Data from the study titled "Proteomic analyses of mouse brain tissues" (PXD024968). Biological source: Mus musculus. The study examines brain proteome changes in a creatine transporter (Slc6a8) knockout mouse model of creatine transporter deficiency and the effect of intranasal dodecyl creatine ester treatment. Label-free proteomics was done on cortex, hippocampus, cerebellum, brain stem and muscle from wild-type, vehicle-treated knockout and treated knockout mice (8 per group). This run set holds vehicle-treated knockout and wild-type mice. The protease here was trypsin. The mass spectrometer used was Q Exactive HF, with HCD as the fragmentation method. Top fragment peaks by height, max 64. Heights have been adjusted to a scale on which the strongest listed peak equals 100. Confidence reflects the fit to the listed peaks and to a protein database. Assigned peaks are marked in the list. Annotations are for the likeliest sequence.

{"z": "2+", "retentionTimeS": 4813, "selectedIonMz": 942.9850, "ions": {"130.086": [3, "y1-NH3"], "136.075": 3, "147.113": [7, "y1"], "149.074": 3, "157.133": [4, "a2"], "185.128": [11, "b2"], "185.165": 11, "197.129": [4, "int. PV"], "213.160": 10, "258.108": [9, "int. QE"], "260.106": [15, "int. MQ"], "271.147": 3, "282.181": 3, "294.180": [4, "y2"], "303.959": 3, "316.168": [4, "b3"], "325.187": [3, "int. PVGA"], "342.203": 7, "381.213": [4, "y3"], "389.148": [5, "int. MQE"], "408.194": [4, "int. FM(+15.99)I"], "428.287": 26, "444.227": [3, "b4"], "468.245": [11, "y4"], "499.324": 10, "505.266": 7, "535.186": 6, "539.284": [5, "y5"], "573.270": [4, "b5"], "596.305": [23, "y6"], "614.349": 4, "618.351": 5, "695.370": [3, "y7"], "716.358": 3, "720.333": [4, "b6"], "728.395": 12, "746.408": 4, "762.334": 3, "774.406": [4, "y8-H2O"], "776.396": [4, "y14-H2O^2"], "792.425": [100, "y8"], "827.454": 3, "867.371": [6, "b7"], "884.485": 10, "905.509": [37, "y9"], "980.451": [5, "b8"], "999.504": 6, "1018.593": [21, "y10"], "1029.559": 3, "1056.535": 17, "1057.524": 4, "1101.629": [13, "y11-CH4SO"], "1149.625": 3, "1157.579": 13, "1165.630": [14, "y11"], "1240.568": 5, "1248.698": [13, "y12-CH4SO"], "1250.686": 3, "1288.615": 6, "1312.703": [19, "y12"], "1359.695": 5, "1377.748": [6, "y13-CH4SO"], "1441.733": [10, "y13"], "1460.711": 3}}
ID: LAMQEFM(+15.99)ILPVGASSFK
Confidence: confident
Calculated mass: 1883.9525 Da
Explained intensity: 65%
Bonds covered: 15 of 16
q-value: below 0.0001
Source protein: Beta-enolase (Eno3, P21550)
Precursor neutral mass: 1883.955 Da